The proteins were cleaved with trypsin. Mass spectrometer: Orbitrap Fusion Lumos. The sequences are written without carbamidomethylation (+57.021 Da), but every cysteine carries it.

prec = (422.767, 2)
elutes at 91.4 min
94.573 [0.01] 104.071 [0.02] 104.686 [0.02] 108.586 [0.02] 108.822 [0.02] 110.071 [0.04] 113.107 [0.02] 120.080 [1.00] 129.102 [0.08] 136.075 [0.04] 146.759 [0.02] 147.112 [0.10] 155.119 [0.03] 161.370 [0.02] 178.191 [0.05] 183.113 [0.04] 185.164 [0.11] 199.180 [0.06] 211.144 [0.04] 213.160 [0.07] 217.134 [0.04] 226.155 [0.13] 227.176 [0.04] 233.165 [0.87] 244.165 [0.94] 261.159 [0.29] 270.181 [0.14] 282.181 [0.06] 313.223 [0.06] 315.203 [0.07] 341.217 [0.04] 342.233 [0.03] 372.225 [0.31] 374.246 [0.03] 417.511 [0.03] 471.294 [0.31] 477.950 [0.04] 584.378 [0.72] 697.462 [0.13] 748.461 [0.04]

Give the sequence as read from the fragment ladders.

The neutral mass is 843.519 Da for the 2+ precursor at m/z 422.767.

y ladder, starting at 19.018 for water plus a proton, read from the C-terminus:
y1 147.112: +128.094 = K
y2 244.165: +97.053 = P
y3 315.203: +71.038 = A
y4 372.225: +57.022 = G
y5 471.294: +99.069 = V
y6 584.378: +113.084 = L/I
y7 697.462: +113.084 = L/I
What is left from the last y ion to MH+: 147.06 = F

b series, reading in from the N-terminus, initial value a proton (1.007):
b2 261.159: +260.152 = a gap consistent with F + L/I
b3 374.246: +113.087 = L/I

Calculated mass 843.522 Da; matched peptide FLLVGAPK. These steps cannot tell L from I.

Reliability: secure
Explained peaks: 120.08 -> Imm-F | 129.10 -> y1-H2O | 147.11 -> y1 | 185.16 -> internal LV-CO | 199.18 -> internal LL-CO | 213.16 -> internal LV | 226.16 -> y2-H2O | 227.18 -> internal LL | 233.17 -> a2 | 244.17 -> y2 | 261.16 -> b2 | 270.18 -> internal LVG | 315.20 -> y3 | 341.22 -> internal LVGA | 372.23 -> y4 | 374.25 -> b3 | 471.29 -> y5 | 584.38 -> y6 | 697.46 -> y7